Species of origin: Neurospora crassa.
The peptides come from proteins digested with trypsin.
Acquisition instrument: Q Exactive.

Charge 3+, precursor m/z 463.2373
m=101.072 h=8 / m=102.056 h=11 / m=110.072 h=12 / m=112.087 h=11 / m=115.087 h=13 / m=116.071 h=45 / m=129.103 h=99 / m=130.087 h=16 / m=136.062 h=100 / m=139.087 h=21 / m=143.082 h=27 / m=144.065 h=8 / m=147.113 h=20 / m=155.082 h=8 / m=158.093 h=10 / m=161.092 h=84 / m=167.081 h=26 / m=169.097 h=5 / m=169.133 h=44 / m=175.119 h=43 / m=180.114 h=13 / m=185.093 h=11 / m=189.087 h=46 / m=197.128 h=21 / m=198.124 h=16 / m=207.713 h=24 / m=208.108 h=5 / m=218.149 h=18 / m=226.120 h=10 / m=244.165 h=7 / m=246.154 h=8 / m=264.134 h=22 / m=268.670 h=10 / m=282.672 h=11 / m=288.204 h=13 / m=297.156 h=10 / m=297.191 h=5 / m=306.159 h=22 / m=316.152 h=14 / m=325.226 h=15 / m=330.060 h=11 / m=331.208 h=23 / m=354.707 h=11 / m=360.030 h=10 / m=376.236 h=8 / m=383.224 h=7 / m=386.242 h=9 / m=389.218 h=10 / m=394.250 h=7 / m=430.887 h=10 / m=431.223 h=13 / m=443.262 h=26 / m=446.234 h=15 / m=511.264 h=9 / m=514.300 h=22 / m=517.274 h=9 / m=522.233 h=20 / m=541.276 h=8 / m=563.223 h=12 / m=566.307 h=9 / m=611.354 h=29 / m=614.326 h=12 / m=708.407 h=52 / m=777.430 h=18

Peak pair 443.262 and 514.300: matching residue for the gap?
They sit 71.038 apart, and that matches alanine (A) (residue mass 71.037).

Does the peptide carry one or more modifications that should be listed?
Yes. Reportable: phosphorylation on S6.

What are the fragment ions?
y1-H2O: 129.103
a2: 161.092
y8: 708.407
b2: 189.087
y7: 611.354
y5: 443.262
y6: 514.300
y1: 147.113
y9-H3PO4: 777.430
y2: 218.149
y1-NH3: 130.087
int. PVK: 325.226
y8++: 354.707
y9-H3PO4++: 389.218
int. PAG: 226.120
int. AGPA: 297.156
y4: 386.242

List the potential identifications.
TSPVKS[+79.9663]PPAGPAAK (prob. 0.98)

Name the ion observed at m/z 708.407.
m/z 708.407 is identified as y8, representing the last 8 residues (PPAGPAAK), charge 1+.

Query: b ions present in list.
b2.

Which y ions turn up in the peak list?
y1, y2, y4, y5, y6, y7 and y8.